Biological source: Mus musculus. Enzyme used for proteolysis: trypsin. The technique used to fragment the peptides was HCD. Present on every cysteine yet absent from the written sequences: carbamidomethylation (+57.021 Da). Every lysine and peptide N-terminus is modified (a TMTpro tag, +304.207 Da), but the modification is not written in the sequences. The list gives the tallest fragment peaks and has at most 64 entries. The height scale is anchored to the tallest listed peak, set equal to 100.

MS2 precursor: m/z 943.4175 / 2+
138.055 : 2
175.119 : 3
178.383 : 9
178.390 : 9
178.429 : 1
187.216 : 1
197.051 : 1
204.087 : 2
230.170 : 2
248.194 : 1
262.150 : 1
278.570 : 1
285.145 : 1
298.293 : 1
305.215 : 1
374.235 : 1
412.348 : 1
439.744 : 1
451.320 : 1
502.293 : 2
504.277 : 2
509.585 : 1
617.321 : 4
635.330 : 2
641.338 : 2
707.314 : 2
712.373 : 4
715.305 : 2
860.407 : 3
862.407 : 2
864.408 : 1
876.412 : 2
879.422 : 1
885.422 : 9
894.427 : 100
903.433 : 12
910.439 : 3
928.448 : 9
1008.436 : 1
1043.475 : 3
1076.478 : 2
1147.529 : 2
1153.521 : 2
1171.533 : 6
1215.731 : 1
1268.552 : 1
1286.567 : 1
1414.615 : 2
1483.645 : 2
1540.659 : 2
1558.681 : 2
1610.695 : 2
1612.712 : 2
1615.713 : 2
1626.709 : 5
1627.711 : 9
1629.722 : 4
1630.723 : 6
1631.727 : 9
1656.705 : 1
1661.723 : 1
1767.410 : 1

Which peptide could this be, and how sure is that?
  S[Phospho]QDQDSEAHELSR - firm

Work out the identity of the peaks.
y1 at 175.119 | y2 at 262.150 | y4 at 504.277 | y5 at 641.338 | y6 at 712.373 | y8 at 928.448 | y9 at 1043.475 | y10 at 1171.533 | y11 at 1286.567 | y12 at 1414.615 | b3 at 715.305 | y8-18 at 910.439 | y10-18 at 1153.521 | y11-18 at 1268.552 | b2-98 at 502.293 | b3-98 at 617.321 | b5-98 at 860.407 | b7-98 at 1076.478 | b10-98(2+) at 707.314 | p-98(2+) at 894.427 | tag ion at 305.215

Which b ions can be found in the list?
b3.

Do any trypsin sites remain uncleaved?
No missed sites.

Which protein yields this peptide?
Zinc finger CCCH domain-containing protein 18 (Zc3h18, Q0P678), residues 75 to 87.

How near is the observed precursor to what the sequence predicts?
With a calculated m/z of 943.4161, the error comes to +1.5 ppm.